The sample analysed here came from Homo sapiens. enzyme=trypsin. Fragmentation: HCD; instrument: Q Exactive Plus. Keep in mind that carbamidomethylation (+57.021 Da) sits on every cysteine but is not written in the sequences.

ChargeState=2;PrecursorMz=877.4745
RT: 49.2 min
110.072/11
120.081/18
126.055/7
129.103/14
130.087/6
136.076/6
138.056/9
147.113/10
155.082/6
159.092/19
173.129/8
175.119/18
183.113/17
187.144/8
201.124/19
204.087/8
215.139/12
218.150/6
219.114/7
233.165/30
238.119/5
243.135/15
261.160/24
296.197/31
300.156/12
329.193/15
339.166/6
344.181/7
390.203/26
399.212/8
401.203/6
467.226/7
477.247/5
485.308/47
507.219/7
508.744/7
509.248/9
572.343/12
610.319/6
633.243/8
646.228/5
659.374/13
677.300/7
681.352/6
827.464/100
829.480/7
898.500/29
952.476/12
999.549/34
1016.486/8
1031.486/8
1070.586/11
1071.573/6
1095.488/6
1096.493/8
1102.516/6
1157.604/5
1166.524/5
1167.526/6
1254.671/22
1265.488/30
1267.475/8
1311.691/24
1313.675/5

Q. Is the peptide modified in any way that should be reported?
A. No, there is none to report.

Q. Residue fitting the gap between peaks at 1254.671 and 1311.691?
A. The match is glycine (G): gap 57.020, residue mass 57.021.

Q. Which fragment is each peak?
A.
147.113,y_1 +K
218.150,y_2 +A
485.308,y_5 +PGL
572.343,y_6 +S
659.374,y_7 +S
827.464,y_9 +PA
898.500,y_10 +A
999.549,y_11 +T
1070.586,y_12 +A
1254.671,y_14 +PS
1311.691,y_15 +G
201.124,b_2 +VT
129.103,y_1-18
130.087,y_1-17
183.113,b_2-18
296.197,b_3-18
173.129,a_2
155.082,int GP
187.144,int TL-28
215.139,int TL
243.135,int LE
300.156,int LEG
344.181,int TLE
401.203,int TLEG

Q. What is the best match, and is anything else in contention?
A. {"VTLEGPSATAPASSPGLAK": 0.99}

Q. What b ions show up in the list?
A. b2.

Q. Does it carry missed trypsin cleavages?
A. None.

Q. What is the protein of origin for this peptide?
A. Coiled-coil and C2 domain-containing protein 1A (CC2D1A, Q6P1N0), residues 226 to 244.